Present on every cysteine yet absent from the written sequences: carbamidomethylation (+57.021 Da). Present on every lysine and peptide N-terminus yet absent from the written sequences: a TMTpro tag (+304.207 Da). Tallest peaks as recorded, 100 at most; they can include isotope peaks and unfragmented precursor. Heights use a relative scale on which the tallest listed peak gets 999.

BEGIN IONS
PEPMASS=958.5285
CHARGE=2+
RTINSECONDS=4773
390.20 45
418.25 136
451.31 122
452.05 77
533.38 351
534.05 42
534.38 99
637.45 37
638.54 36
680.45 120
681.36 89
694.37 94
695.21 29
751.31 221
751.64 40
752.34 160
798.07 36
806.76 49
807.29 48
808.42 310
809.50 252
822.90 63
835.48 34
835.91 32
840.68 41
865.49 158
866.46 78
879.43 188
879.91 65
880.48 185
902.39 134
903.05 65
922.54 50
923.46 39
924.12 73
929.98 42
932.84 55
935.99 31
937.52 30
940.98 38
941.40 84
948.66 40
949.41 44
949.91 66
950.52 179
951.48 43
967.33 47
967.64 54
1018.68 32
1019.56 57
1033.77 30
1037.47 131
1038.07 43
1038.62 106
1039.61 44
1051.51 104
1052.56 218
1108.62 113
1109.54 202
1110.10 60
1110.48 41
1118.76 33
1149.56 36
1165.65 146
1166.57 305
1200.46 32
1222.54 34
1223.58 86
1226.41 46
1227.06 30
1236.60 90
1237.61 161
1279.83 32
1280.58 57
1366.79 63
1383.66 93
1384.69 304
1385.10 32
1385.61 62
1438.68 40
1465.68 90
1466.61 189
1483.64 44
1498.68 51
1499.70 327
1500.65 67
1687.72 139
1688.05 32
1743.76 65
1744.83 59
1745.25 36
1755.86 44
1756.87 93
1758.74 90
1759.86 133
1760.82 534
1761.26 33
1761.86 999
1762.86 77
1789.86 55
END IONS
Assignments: 533.38 = b2 | 808.42 = y5 | 751.31 = b4 or y4 | 879.43 = y6 | 950.52 = y7 | 865.49 = b5 | 1165.65 = y9 | 418.25 = b1 | 1037.47 = b7 | 451.31 = y1 | 680.45 = b3 | 1108.62 = b8 | 1051.51 = y8 | 694.37 = y3 | 1383.66 = y11 | 1465.68 = b12 | 1236.60 = y10 | 866.46 = b5 M+1 | 1019.56 = b7-H2O | 1498.68 = y12 | 390.20 = a1 | 951.48 = y7 M+1 | 637.45 = y2 | 1222.54 = b10 | 695.21 = y3 M+1
Match: IDFANTAAGGGWK
Confidence: almost certain, 99%
Chemical formula: C75[13C]14H136N18[15N]4O24
Monoisotopic mass: 1915.0449 Da
Cleavages seen: 11 of 12
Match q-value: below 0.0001
Source protein: Calcium-binding protein (KY5_3621c, A0A291QAC4)
Species: Streptomyces formicae
Observed mass: 1915.042 Da
Residues whose order the peaks leave open: none

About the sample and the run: The sample analysed here came from Streptomyces formicae. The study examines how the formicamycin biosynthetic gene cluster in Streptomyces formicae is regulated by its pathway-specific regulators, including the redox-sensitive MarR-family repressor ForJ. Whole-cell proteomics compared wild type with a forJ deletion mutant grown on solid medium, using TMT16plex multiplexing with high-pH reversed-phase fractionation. Conditions of this sample: material: whole-cell biomass; medium: SFM agar; time: 5 days growth. Peptides were generated by digestion with trypsin. Recorded with CID fragmentation (instrument: Orbitrap Eclipse). Low-resolution MS/MS; allow 0.5 m/z on fragment masses.